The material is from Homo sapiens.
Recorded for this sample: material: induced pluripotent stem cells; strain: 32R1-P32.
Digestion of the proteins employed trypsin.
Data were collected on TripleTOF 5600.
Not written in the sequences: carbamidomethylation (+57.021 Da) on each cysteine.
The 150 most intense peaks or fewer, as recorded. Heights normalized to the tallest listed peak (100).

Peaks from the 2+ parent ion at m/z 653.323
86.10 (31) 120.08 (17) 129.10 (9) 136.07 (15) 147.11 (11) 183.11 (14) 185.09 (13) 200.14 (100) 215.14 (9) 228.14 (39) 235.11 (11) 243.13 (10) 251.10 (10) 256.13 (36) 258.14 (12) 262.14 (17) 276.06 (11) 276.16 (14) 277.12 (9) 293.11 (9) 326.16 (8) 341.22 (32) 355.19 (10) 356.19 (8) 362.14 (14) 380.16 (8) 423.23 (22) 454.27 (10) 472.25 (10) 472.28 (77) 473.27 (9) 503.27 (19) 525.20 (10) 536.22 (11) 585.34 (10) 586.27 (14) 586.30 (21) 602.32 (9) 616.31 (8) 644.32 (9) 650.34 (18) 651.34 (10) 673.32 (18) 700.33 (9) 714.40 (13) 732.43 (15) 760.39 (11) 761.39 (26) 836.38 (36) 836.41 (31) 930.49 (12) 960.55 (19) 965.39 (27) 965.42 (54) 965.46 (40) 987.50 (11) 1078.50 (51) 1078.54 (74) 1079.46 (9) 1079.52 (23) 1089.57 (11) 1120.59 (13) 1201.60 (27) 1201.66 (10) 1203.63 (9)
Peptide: NLLEYSYFEK (prob. 99%)
PTMs: none
Molecular formula: C62H88N12O19
Explained intensity: 37%
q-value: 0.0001
Protein: Zinc finger protein 738 (ZNF738, Q8NE65)
Protein's organism: Homo sapiens
Stretches of unproven order: N1-L2
Matched peaks:
m/z 86.10: imm. L/I
m/z 120.08: imm. F
m/z 129.10: y1-H2O
m/z 147.11: y1
m/z 200.14: a2
m/z 228.14: b2
m/z 258.14: y2-H2O
m/z 276.16: y2
m/z 341.22: b3
m/z 423.23: y3
m/z 586.30: y4
m/z 616.31: b5-NH3
m/z 644.32: p-H2O 2+
m/z 673.32: y5
m/z 836.38: y6
m/z 965.42: y7
m/z 1078.50: y8